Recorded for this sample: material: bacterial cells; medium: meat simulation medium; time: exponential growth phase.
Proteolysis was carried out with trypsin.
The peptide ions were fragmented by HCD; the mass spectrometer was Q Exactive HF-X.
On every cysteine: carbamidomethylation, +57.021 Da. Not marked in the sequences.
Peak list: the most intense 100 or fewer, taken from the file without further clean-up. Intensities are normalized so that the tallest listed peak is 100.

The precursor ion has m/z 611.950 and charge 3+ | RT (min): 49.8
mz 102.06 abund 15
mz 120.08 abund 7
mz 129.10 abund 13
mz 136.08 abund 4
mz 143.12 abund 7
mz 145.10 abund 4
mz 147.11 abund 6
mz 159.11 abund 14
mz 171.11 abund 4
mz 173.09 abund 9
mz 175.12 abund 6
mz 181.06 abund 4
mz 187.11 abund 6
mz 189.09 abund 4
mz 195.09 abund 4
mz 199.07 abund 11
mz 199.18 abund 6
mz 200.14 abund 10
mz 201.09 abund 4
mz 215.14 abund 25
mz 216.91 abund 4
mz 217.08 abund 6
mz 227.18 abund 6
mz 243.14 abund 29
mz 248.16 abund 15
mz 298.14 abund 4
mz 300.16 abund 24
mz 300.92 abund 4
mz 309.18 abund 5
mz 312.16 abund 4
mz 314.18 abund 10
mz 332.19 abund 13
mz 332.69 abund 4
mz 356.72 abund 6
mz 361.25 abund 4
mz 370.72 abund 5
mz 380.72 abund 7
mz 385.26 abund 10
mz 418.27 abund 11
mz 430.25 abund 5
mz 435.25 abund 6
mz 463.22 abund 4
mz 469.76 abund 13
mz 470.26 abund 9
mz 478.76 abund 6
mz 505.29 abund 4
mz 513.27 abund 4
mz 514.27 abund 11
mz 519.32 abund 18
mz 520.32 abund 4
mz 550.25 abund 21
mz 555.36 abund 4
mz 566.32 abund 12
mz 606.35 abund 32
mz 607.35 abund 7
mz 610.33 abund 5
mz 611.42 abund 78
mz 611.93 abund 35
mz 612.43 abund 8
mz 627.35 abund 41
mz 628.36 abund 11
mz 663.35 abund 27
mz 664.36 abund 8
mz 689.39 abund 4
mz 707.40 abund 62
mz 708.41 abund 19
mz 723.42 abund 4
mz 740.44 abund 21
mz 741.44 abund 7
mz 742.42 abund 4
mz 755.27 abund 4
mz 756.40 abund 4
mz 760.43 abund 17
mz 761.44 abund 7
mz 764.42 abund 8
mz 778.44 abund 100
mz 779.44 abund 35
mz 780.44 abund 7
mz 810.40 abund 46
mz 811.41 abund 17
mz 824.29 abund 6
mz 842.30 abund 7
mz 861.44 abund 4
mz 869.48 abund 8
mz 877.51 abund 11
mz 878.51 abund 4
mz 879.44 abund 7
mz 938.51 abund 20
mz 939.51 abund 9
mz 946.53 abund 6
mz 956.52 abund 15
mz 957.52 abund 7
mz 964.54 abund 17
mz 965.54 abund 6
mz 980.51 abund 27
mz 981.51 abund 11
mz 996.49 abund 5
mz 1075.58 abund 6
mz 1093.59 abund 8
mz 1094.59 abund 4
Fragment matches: y1 +R 175.12, y4 +PFF 566.32, y5²⁺ +P 332.19, y6 +T 764.42, y7 +D 879.44, b2 +GH 195.09, b7 755.27, b8 +S 842.30, y7-H2O 861.44, b8-H2O 824.29, Imm-E 102.06, Imm-F 120.08, y5²⁺ iso1 332.69
Assignment: GHSNDEDSLDTPPFFR
Probability correct: 90%
Modified residues: none; Formula: C79H112N22O29; Theoretical neutral mass: 1832.7966 Da; From protein: Cell division protein FtsZ (ftsZ, A0AAW9K2R4); Location: 405-420; Protein's organism: Carnobacterium maltaromaticum; Precursor neutral mass: 1832.828 Da
Apparently also in the isolation window: ANKAELIESVATSTGLTK (3+, m/z 611.68): y1 147.11, y2 248.16, y3 361.25, y4 418.27, b5 514.27, y5 519.32, y6 606.35, b6 627.35, y7 707.40, b7 740.44, y8 778.44, b8 869.48, y9 877.51, b9 956.52, y10 964.54, y11 1093.59